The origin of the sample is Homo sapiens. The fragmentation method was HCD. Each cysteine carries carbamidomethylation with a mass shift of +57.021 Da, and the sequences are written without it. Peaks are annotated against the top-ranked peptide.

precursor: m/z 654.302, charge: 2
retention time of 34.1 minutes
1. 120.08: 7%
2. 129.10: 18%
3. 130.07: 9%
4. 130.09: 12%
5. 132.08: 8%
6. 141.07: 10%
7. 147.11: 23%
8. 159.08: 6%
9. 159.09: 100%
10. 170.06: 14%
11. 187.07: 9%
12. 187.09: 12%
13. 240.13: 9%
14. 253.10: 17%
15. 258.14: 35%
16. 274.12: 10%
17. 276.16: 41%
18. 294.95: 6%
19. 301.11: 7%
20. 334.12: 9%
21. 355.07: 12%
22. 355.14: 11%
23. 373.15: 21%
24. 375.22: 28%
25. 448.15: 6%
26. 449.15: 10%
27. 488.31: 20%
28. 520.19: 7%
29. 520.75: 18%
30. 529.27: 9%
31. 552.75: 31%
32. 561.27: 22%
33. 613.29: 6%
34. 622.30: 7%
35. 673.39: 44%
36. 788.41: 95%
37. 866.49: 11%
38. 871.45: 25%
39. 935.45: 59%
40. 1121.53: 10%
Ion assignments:
| m/z | ion |
|---|---|
| 147.11 | y1 |
| 276.16 | y2 |
| 375.22 | y3 |
| 488.31 | y4 |
| 673.39 | y6 |
| 788.41 | y7 |
| 935.45 | y8 |
| 1121.53 | y9 |
| 561.27 | y9^2 |
| 187.07 | b2 |
| 373.15 | b3 |
| 520.19 | b4 |
| 129.10 | y1-H2O |
| 130.09 | y1-NH3 |
| 258.14 | y2-H2O |
| 871.45 | y8-CH4SO |
| 552.75 | y9-NH3^2 |
| 355.14 | b3-H2O |
| 159.08 | a2 |
| 622.30 | p-CH4SO^2 |
| 301.11 | int(DGQ) |
| 334.12 | int(WM[Oxidation]) |
| 448.15 | int(M[Oxidation]DGQ) |
| 449.15 | int(DWM[Oxidation]) |
| 159.09 | imm(W) |
Best candidate: ADWM[Oxidation]DGQLVEK
Assignment confidence: 99%
Theoretical neutral mass: 1306.5864 Da
Cleavages seen: 8 of 10
From protein: Multiple inositol polyphosphate phosphatase 1 (MINPP1, Q9UNW1)
Position in protein: 139-149
Organism: Homo sapiens
Residues whose order the peaks leave open: A1-D2, G6-Q7